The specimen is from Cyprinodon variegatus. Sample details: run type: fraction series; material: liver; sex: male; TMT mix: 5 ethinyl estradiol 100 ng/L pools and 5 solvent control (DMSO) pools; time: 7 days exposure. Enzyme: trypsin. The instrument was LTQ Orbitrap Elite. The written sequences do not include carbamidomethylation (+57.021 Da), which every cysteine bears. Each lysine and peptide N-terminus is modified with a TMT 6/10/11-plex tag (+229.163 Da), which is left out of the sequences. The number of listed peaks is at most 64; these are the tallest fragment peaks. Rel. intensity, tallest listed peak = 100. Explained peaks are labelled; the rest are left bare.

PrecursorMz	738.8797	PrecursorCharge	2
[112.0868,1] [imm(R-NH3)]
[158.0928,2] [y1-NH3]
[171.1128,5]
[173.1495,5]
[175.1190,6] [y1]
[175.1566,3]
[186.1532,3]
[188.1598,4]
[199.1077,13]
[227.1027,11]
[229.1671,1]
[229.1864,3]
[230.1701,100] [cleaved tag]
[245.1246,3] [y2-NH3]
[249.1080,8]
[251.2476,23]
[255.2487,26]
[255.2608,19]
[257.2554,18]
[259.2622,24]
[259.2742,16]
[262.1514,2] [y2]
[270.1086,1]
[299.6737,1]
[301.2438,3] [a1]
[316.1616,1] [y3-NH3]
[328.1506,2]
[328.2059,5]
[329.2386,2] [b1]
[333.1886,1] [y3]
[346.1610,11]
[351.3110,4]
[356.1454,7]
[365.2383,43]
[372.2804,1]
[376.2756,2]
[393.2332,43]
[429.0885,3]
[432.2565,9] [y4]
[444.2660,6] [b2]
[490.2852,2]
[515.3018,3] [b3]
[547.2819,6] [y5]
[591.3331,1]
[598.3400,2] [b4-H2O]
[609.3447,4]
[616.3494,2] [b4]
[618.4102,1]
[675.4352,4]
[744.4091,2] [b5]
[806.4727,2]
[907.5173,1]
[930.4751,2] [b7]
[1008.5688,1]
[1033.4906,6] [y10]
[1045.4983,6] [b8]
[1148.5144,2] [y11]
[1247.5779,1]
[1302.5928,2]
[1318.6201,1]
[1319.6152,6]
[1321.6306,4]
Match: VDATQAN[Deamidated]DVASR
Chance of being right: 0.90
Mods: deamidation on N7
Calculated monoisotopic mass: 1475.7419 Da
Precursor error: +2.0 ppm
Matched intensity: 34%